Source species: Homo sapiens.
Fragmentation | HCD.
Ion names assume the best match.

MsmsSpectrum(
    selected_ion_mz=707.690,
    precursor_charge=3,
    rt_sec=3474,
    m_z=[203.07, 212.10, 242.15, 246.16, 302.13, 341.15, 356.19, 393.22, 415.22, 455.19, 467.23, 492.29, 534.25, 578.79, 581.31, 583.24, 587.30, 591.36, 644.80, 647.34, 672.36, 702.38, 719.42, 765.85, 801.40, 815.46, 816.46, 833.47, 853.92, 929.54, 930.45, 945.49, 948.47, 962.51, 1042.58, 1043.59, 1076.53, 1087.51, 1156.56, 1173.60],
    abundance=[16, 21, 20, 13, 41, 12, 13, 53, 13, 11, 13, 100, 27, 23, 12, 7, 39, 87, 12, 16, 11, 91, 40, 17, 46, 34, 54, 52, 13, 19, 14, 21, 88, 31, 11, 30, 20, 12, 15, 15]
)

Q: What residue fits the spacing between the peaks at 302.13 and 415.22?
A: The spacing comes out at 113.09. That corresponds to leucine or isoleucine (L/I), residue mass 113.08.

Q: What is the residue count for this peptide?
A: 18 amino acid residues.

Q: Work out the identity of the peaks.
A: 246.16 y(2) +AR; 393.22 y(3) +F; 492.29 y(4) +V; 591.36 y(5) +V; 719.42 y(6) +Q; 833.47 y(7) +N; 962.51 y(8) +E; 1076.53 y(9) +N; 1173.60 y(10) +P; 587.30 y(10)(2+); 853.92 y(14)(2+); 203.07 b(2) +SD; 302.13 b(3) +V; 415.22 b(4) +I; 672.36 b(6) +KE; 801.40 b(7) +E; 948.47 b(8) +F; 644.80 b(11)(2+) +PNE; 765.85 b(13)(2+) +NQ; 945.49 y(8)-NH3; 1156.56 y(10)-NH3; 578.79 y(10)-NH3(2+); 930.45 b(8)-H2O; 212.10 internal PN; 341.15 internal PNE; 455.19 internal PNEN; 534.25 internal KEEF

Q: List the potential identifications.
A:
  SDVIKEEFPNENQVVFAR: 99%

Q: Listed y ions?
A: y2, y3, y4, y5, y6, y7, y8, y9, y10 and y14.

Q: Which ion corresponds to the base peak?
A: The peak at m/z 492.29 comes from y(4), that is, the last 4 residues (VFAR), charge 1+.

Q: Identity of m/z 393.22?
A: The ion at m/z 393.22 is y(3), corresponding to the last 3 residues (FAR), charge 1+.

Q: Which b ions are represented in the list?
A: b2, b3, b4, b6, b7, b8, b11 and b13.